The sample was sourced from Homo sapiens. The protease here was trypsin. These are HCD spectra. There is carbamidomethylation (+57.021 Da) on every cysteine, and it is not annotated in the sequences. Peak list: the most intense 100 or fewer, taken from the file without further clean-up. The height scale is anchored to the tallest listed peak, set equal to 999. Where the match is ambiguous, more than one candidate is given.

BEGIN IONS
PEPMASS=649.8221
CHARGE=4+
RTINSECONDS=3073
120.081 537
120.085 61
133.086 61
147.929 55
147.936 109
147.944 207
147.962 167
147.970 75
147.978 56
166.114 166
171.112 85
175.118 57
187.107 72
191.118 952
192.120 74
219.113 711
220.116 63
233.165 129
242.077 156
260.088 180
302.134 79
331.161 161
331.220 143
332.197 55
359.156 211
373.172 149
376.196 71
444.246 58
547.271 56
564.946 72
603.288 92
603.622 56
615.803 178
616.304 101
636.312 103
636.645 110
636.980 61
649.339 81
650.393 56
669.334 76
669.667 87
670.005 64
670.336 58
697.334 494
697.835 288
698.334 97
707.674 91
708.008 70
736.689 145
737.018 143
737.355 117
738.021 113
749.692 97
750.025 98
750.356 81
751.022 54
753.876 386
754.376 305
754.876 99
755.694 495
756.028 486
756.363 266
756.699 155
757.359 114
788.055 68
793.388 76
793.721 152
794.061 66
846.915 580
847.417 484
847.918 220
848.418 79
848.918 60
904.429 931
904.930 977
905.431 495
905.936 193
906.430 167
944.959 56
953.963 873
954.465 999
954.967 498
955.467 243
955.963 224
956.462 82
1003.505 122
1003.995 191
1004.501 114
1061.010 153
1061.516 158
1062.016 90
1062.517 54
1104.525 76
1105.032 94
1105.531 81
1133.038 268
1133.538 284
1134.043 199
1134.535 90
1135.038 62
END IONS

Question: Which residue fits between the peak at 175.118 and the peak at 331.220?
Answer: The peaks are 156.102 apart, matching arginine (R) with residue mass 156.101.

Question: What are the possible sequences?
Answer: AFIGSDVVDWLYHNVEGFTDRR, 99%

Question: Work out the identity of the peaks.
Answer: y(1) = 175.118 | y(2) = 331.220 | y(2)++ = 166.114 | y(6)++ = 376.196 | y(9)++ = 547.271 | y(10)++ = 615.803 | y(11)++ = 697.334 | y(12)++ = 753.876 | y(13)++ = 846.915 | y(13)+++ = 564.946 | y(14)+++ = 603.288 | y(15)++ = 953.963 | y(15)+++ = 636.312 | y(16)++ = 1003.505 | y(16)+++ = 669.334 | y(17)++ = 1061.010 | y(17)+++ = 707.674 | y(18)++ = 1104.525 | y(18)+++ = 736.689 | y(19)++ = 1133.038 | y(19)+++ = 755.694 | y(20)+++ = 793.388 | b(2) = 219.113 | b(3) = 332.197 | y(15)-H2O++ = 944.959 | a(2) = 191.118 | internal-IG = 171.112 | internal-GSD-H2O = 242.077 | internal-GSD = 260.088 | internal-SDV = 302.134 | internal-GSDV = 359.156 | internal-IGSD = 373.172 | F immonium = 120.081 | a(2) isotope = 192.120 | b(2) isotope = 220.116 | y(14)+++ isotope = 603.622 | y(10)++ isotope = 616.304 | y(15)+++ isotope = 636.645 | y(15)+++ 2nd isotope = 636.980 | y(16)+++ isotope = 669.667 | y(16)+++ 2nd isotope = 670.005 | y(16)+++ 3rd isotope = 670.336 | y(11)++ isotope = 697.835 | y(11)++ 2nd isotope = 698.334 | y(17)+++ isotope = 708.008 | y(18)+++ isotope = 737.018 | y(18)+++ 2nd isotope = 737.355 | y(12)++ isotope = 754.376 | y(12)++ 2nd isotope = 754.876 | y(19)+++ isotope = 756.028 | y(19)+++ 2nd isotope = 756.363 | y(19)+++ 3rd isotope = 756.699 | y(20)+++ isotope = 793.721 | y(20)+++ 2nd isotope = 794.061 | y(13)++ isotope = 847.417 | y(13)++ 2nd isotope = 847.918 | y(13)++ 3rd isotope = 848.418 | y(15)++ isotope = 954.465 | y(15)++ 2nd isotope = 954.967 | y(15)++ 3rd isotope = 955.467 | y(17)++ isotope = 1061.516 | y(17)++ 2nd isotope = 1062.016 | y(17)++ 3rd isotope = 1062.517 | y(18)++ isotope = 1105.032 | y(18)++ 2nd isotope = 1105.531 | y(19)++ isotope = 1133.538 | y(19)++ 2nd isotope = 1134.043 | y(19)++ 3rd isotope = 1134.535